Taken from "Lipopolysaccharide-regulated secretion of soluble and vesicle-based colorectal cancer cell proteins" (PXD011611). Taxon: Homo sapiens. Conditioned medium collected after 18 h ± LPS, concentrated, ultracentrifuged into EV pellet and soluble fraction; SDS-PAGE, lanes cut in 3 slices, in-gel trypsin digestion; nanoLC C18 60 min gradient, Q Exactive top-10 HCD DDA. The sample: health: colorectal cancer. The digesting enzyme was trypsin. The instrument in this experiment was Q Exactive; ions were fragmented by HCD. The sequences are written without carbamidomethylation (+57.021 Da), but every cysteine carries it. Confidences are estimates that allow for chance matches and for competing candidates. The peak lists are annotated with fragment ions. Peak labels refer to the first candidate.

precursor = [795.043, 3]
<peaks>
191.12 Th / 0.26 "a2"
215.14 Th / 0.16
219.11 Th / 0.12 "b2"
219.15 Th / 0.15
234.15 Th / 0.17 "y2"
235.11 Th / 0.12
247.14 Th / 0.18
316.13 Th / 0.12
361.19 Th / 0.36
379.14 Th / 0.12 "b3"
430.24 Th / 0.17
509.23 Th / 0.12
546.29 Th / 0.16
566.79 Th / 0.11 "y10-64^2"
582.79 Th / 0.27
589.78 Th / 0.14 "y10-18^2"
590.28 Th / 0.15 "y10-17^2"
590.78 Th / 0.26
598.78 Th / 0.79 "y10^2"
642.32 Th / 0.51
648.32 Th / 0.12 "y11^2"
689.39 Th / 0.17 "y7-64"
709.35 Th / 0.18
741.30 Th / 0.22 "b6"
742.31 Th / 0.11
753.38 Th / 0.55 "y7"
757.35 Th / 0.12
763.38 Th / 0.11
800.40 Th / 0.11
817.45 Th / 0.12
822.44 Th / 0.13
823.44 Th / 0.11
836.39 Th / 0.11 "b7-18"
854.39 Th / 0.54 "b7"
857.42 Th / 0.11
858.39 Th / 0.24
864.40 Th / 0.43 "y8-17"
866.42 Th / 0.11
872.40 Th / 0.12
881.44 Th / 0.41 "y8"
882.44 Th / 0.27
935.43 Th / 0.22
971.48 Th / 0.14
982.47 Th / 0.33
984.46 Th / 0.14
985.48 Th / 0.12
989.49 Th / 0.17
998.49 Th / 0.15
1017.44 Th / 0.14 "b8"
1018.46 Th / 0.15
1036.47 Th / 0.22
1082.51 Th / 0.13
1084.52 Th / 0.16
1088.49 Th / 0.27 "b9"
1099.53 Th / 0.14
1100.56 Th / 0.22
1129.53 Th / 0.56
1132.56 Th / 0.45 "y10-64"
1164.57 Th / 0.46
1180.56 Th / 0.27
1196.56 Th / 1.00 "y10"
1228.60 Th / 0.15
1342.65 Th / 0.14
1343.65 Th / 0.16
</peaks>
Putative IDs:
  AFCSFQIYAVPW[+31.9898]QGTM[+15.9949]TLSK: 90%
Molecular formula: C108H159N25O32S2 | Calculated mass: 2382.1024 Da | Cleavages seen: 10 of 19 | Protein: Cystatin-C (CST3, P01034) | Residues: 121-140 | Protein's organism: Homo sapiens | Neutral mass: 2382.107 Da | Residues the ladder does not order: A1-F2, S4-Q6, P11-W12, G14-L18, S19-K20